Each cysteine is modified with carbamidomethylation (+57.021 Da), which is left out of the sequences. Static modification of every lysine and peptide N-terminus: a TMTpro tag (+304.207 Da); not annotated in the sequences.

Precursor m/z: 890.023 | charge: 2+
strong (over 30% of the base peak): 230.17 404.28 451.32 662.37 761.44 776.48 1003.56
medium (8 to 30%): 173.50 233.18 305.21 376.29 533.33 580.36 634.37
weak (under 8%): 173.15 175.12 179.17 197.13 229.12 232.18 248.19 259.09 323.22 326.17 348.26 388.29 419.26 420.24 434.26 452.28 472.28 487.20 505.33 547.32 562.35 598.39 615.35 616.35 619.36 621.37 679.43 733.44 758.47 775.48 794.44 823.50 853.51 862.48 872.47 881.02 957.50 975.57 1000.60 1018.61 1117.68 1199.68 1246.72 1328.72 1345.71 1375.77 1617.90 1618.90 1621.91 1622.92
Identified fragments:
y1 +K: 451.32
y2 +E: 580.36
y3 +V: 679.43
y4 +P: 776.48
y6 +EL: 1018.61
y7 +V: 1117.68
y8 +E: 1246.72
y9 +E: 1375.77
b1 +V: 404.28
b2 +E: 533.33
b3 +E: 662.37
b4 +V: 761.44
b6 +EL: 1003.56
b8 +PV: 1199.68
b9 +E: 1328.72
y2-H2O: 562.35
y4-H2O: 758.47
y6-H2O: 1000.60
y8-NH3++: 615.35
b5-H2O: 872.47
a1: 376.29
a2: 505.33
a3: 634.37
a4: 733.44
a6: 975.57
precursor-H2O++: 881.02
internal PV: 197.13
internal EV: 229.12
internal EE: 259.09
internal PVE: 326.17
internal EEVE: 487.20
tag ion: 305.21
Proposed sequence: VEEVELPVEK
Certainty: high
Matched intensity: 74%; Bond coverage: 8 of 9; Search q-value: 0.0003; Residues the ladder does not order: E5-L6

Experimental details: The biological material was derived from Rattus norvegicus. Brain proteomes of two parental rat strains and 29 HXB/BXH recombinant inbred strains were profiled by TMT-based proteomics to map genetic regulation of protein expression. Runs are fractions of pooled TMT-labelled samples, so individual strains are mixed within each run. The sample: material: whole brain. Digestion: trypsin. Which instrument and fragmentation? Orbitrap Fusion and HCD.